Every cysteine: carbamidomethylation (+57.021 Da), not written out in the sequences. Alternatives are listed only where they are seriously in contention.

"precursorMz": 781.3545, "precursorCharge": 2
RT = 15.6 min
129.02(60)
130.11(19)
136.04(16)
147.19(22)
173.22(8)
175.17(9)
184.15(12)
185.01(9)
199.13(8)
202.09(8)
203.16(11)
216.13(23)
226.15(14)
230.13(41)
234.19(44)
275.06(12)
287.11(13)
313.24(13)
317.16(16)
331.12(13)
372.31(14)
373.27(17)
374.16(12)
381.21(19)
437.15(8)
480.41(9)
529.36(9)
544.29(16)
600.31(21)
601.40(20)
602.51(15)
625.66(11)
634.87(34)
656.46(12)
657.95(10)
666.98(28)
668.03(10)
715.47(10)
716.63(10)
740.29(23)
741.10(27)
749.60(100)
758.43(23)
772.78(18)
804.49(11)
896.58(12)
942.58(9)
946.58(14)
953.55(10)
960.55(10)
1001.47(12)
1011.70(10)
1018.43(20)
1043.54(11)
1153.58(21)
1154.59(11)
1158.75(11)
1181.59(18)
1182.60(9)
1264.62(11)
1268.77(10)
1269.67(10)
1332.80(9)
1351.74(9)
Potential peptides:
1. NDGSLDRPYYM(ox)SK, high
Elemental formula: C66H100N18O24S
Calculated monoisotopic mass: 1560.6879 Da
Cleavages seen: 9 of 12
Order taken from the database: N1-D2, L5-D6, P8-Y9
Annotated peaks:
* 129.02 = y_1-H2O
* 136.04 = imm Y
* 147.19 = y_1
* 202.09 = a_2
* 230.13 = b_2
* 234.19 = y_2
* 287.11 = b_3
* 374.16 = b_4
* 381.21 = y_3
* 544.29 = y_4
* 666.98 = y_11 2+
* 740.29 = b_7-H2O
* 758.43 = b_7
* 804.49 = y_6
* 960.55 = y_7
* 1001.47 = b_9-NH3
* 1018.43 = b_9
* 1153.58 = a_10
* 1181.59 = b_10
* 1182.60 = b_10 13C
* 1332.80 = y_11

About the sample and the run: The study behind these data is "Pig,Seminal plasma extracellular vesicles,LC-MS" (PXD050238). Sample from Sus scrofa domesticus. Extracellular vesicles isolated from seminal plasma by differential ultracentrifugation and 0.22 µm filtration; lysed in 8 M urea, reduced, alkylated, trypsin-digested by FASP; C18 nano-LC with 12-step separation on Orbitrap Fusion, data-dependent MS/MS. Proteins were subjected to digestion with trypsin. Acquisition: HCD on Orbitrap Fusion. Fragment m/z values are accurate only to about 0.5.